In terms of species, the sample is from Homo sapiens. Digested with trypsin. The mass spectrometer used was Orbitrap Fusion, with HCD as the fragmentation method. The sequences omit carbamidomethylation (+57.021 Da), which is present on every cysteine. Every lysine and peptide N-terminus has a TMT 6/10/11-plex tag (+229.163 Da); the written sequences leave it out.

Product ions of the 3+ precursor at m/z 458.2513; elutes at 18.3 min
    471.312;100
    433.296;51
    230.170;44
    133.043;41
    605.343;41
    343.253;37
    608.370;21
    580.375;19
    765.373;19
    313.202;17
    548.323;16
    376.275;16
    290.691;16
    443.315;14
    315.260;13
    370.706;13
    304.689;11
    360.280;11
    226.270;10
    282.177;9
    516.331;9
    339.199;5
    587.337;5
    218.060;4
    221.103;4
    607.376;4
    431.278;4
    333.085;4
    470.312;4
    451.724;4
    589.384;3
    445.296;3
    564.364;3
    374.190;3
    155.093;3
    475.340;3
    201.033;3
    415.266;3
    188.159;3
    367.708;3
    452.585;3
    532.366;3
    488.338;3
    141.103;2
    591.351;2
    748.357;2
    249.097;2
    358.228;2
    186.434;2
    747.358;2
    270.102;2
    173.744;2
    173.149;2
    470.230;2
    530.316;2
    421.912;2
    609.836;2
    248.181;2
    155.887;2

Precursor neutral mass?
(m/z − 1.00728) × 3 = 1371.732 Da.

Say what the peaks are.
mz,ion
376.275,y1 +K
433.296,y2 +G
548.323,y3 +D
605.343,y4 +G
765.373,y5 +C
451.724,y6²⁺ +H
343.253,b1 +L
471.312,b2 +Q
608.370,b3 +H
304.689,b3²⁺
530.316,y3-H2O
587.337,y4-H2O
747.358,y5-H2O
315.260,a1
443.315,a2
580.375,a3
218.060,int. CG
333.085,int. CGD
133.043,imm(C(cam))
230.170,cleaved tag

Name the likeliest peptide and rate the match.
LQHCGDGK
Confidence: secure, 99%
Other candidates: nothing close

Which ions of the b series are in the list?
b1, b2 and b3.